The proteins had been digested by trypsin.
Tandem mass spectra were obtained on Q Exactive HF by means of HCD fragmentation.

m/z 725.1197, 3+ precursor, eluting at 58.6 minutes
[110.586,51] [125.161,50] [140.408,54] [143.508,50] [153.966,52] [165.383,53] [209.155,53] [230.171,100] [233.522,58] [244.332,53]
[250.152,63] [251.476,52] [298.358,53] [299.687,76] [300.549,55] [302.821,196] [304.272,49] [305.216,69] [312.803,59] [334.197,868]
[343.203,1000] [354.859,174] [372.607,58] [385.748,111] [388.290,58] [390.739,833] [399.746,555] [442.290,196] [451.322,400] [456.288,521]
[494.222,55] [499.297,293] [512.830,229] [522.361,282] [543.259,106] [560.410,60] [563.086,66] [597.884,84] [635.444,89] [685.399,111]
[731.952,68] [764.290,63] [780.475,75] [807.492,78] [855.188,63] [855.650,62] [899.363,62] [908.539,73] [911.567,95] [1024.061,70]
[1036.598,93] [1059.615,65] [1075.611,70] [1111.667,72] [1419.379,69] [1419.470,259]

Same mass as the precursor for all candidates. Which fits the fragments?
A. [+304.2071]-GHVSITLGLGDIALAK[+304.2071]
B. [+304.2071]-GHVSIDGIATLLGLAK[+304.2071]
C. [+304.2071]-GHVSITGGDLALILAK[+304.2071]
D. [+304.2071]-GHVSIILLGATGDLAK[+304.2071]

Final answer: D, [+304.2071]-GHVSIILLGATGDLAK[+304.2071]. For the b and y ions, the match counts are 9 for A, 9 for B, 9 for C and 16 for D.

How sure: confident, 99%
Ion assignments: 451.32 = y1+, 522.36 = y2+, 635.44 = y3+, 807.49 = y5+, 908.54 = y6+, 1036.60 = y8+, 499.30 = b2+, 250.15 = b2++, 299.69 = b3++, 685.40 = b4+, 343.20 = b4++, 399.75 = b5++, 911.57 = b6+, 456.29 = b6++, 512.83 = b7++, 597.88 = b9++, 334.20 = b4-H2O++, 780.48 = b5-H2O+, 390.74 = b5-H2O++, 305.22 = whole tag